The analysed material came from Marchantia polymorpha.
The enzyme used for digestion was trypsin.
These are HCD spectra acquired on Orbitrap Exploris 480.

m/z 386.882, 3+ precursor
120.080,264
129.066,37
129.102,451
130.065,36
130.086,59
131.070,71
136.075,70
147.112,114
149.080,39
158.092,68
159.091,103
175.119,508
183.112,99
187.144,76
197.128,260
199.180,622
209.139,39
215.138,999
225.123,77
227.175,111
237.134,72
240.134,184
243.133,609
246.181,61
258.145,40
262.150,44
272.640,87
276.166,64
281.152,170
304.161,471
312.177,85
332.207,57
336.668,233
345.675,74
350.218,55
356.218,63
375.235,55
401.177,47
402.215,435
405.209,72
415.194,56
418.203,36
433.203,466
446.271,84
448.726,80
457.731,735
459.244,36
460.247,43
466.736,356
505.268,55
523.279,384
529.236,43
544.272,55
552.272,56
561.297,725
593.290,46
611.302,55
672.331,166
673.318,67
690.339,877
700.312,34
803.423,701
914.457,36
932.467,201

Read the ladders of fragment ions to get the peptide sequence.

The 3+ precursor at m/z 386.882 corresponds to a neutral mass of 1157.624 Da.

Beginning at water plus a proton (19.018), read the y ions from the C-terminus:
y1 175.119: +156.101 = R
y2 304.161: +129.042 = E
y3 433.203: +129.042 = E
y4 561.297: +128.094 = K
y5 690.339: +129.042 = E
y6 803.423: +113.084 = L/I
y7 932.467: +129.044 = E
From the end of the y ladder to the whole peptide (MH+): 226.16 = perhaps L/I + L/I

Reading the b ions from the N-terminus, with a proton (1.007) as the start:
b2 227.175: +226.168 = perhaps L/I + L/I
b3 356.218: +129.043 = E

What the steps support is [226.168 Da]ELEKEER; they leave the rest open. I and L are not distinguished.

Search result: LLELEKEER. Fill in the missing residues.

- LL: calculated 226.168, observed 226.168
Whole peptide: calculated 1157.629 Da, measured 1157.624.

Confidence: high
Explained peaks: 175.119 y1; 304.161 y2; 433.203 y3; 561.297 y4; 281.152 y4^2; 690.339 y5; 345.675 y5^2; 803.423 y6; 402.215 y6^2; 932.467 y7; 466.736 y7^2; 523.279 y8^2; 227.175 b2; 356.218 b3; 158.092 y1-NH3; 415.194 y3-H2O; 544.272 y4-NH3; 272.640 y4-NH3^2; 672.331 y5-H2O; 673.318 y5-NH3; 336.668 y5-H2O^2; 914.457 y7-H2O; 457.731 y7-H2O^2; 199.180 a2; 215.138 int(LE-CO); 225.123 int(LE-H2O); 240.134 int(EK-H2O); 243.133 int(LE); 258.145 int(EK)